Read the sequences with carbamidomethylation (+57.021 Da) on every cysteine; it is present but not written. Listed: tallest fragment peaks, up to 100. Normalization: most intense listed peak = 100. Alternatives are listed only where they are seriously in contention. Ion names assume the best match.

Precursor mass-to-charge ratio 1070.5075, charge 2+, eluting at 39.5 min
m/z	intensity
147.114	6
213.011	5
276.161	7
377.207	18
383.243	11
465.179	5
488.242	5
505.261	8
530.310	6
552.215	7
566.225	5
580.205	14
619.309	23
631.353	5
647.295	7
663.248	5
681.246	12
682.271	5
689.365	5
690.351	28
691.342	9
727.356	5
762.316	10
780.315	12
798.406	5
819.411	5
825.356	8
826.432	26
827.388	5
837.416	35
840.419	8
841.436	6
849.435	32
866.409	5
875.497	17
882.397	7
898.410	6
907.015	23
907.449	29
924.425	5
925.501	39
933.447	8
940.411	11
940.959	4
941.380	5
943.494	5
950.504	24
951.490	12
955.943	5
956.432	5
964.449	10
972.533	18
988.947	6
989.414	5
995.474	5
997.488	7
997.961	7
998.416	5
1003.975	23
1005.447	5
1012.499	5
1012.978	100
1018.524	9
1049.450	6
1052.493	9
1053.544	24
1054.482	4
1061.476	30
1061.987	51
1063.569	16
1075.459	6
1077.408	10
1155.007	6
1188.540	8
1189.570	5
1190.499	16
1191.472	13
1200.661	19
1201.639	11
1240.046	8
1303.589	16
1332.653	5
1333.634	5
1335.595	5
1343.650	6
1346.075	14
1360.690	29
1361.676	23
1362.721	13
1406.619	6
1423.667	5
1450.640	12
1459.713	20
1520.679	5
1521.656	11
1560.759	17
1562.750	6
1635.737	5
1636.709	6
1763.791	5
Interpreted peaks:
- y1 +K, 147.114
- y2 +E, 276.161
- y3 +T, 377.207
- y4 +Q, 505.261
- y5 +N, 619.309
- y6 +A, 690.351
- y7 +F, 837.416
- y8 +L, 950.504
- y9 +L, 1063.569
- y10 +H, 1200.661
- y11 +C, 1360.690
- y12 +V, 1459.713
- y13 +T, 1560.759
- y14^2+ +H, 849.435
- y16^2+ +DD, 964.449
- y17^2+ +P, 1012.978
- b5, 580.205
- b6 +T, 681.246
- b7 +V, 780.315
- b9 +CH, 1077.408
- b10 +L, 1190.499
- b11 +L, 1303.589
- b12 +F, 1450.640
- b13 +A, 1521.656
- b14 +N, 1635.737
- b15 +Q, 1763.791
- b15^2+, 882.397
- y4-NH3, 488.242
- y7-H2O, 819.411
- y11-NH3, 1343.650
- y14-H2O^2+, 840.419
- y15-NH3^2+, 898.410
- y16-NH3^2+, 955.943
- y17-H2O^2+, 1003.975
- b6-H2O, 663.248
- b7-H2O, 762.316
- b16-NH3^2+, 924.425
- b17-NH3^2+, 988.947
- parent-H2O^2+, 1061.476
- parent-NH3^2+, 1061.987
- internal PDDHT, 566.225
Match: DPDDHTVCHLLFANQTEK
Estimated confidence: secure, 99%
Modified residues: only the fixed ones
Chemical formula: C91H138N26O32S
Calculated monoisotopic mass: 2138.9691 Da
Matched intensity: 56%
Cleavages seen: 16 of 17
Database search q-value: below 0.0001
Taxon: Homo sapiens
Neutral mass: 2139.000 Da

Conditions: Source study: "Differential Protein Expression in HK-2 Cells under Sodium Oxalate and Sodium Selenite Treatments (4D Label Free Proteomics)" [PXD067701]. The sample analysed here came from Homo sapiens. Conditions of this sample: strain: HK-2; material: cells. The peptides result from digestion with trypsin. For these measurements the instrument was Q Exactive and fragmentation was done by HCD.